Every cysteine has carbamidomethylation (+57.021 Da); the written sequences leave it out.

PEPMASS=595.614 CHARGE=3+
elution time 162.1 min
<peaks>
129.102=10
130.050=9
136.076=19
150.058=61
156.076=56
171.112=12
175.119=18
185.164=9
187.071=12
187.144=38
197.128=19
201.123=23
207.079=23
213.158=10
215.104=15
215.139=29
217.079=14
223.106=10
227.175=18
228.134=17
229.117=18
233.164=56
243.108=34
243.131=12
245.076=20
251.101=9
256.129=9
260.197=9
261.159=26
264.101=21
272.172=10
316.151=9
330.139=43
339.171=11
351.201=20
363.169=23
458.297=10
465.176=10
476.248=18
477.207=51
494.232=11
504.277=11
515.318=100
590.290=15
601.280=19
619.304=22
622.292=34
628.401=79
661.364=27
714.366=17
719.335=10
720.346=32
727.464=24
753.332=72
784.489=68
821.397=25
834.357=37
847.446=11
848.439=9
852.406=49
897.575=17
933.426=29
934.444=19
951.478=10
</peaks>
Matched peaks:
156.076 → y1 +H
243.108 → y2 +S
330.139 → y3 +S
477.207 → y4 +F
590.290 → y5 +L
719.335 → y6 +E
834.357 → y7 +D
933.426 → y8 +V
229.117 → b2 +DL
494.232 → b5 +GHA
622.292 → b6 +Q
753.332 → b7 +M
852.406 → b8 +V
951.478 → b9 +V
934.444 → b9-17
201.123 → a2
Best candidate: DLGHAQMVVDELFSSH (confidence 99%)
Mods: none | Cleavages seen: 12 of 15 | Protein: Nuclear pore complex protein Nup133 (NUP133, Q8WUM0) | Position in protein: 533-548 | Protein's organism: Homo sapiens | Neutral mass: 1783.820 Da | Order not fixed by the main ion series: D1-L2, G3-A5

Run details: The sample was sourced from Homo sapiens. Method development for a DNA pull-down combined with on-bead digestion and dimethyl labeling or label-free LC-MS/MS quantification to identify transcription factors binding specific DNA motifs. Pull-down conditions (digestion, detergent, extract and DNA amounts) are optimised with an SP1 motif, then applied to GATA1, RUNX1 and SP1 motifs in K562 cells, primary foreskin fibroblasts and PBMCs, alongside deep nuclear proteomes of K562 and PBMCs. Sample details: strain: K562; treatment: none (nuclear proteome); extract: nuclear extract, FASP digest; method: label-free, SAX fractionation; fraction: SAX pH 3. Fragmentation | HCD.